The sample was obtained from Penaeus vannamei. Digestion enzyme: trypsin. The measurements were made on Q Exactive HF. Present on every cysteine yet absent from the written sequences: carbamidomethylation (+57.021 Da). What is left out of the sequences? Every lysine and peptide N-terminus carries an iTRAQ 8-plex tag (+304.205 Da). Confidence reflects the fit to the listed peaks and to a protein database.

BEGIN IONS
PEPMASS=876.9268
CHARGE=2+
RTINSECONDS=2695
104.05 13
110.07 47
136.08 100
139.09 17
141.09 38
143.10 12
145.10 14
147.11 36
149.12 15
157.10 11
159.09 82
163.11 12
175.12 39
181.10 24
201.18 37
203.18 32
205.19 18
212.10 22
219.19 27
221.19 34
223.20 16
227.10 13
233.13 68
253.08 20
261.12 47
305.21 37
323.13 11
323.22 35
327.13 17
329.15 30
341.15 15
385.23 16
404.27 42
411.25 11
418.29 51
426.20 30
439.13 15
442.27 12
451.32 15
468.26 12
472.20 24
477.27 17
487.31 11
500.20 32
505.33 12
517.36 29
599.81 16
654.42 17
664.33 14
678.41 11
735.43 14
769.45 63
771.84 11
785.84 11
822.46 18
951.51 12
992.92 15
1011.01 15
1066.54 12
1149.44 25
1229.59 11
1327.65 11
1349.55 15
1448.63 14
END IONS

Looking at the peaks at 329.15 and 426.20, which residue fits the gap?
The residue mass of proline (P) is 97.05, which matches the gap of 97.05.

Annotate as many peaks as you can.
329.15 y2 +YF
426.20 y3 +P
418.29 b1 +I
517.36 b2 +V
654.42 b3 +H
769.45 b4 +D
477.27 b6++ +PS
599.81 b8++ +MN
1327.65 b9 +E
664.33 b9++
468.26 b6-H2O++
323.13 int. NEP-H2O
341.15 int. NEP
104.05 imm(M)
110.07 imm(H)
136.08 imm(Y)

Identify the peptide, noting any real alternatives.
IVHDPSMNEPYF, secure, 99%

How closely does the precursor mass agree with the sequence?
The error is -6.0 ppm, given a calculated m/z of 876.9321.